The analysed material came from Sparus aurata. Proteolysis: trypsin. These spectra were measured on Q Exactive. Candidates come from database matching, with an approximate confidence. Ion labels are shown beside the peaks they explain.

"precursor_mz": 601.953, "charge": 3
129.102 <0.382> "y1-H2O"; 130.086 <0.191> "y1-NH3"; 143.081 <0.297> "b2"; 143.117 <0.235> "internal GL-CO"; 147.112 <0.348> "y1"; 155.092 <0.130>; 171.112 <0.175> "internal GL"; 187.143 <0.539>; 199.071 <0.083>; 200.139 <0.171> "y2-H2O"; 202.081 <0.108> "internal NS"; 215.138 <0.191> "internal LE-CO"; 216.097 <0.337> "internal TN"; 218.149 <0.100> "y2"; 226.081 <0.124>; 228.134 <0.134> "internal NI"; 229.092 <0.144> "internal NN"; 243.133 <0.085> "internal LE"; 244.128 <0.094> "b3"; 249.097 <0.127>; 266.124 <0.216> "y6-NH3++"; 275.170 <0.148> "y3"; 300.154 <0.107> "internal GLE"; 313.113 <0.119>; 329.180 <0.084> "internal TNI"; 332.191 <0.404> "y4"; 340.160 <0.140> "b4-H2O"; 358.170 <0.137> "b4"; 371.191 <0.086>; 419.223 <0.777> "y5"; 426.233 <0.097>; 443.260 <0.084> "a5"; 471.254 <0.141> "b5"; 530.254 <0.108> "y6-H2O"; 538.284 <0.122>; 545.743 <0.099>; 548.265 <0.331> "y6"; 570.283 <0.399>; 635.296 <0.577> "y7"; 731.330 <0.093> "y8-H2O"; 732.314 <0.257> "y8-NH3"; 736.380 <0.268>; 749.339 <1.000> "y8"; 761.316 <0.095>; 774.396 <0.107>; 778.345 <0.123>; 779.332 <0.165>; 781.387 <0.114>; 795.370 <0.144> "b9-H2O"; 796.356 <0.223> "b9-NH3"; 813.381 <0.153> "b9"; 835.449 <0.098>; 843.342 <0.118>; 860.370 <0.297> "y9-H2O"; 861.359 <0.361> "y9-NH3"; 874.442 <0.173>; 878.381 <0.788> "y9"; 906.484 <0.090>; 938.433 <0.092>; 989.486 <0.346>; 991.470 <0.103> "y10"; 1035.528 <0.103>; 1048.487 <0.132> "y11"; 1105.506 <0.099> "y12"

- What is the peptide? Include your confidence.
  1) AATNINNGGLENSESGGAK [0.99]

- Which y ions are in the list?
  y1, y2, y3, y4, y5, y6, y7, y8, y9, y10, y11 and y12.

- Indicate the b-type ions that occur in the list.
  b2, b3, b4, b5 and b9.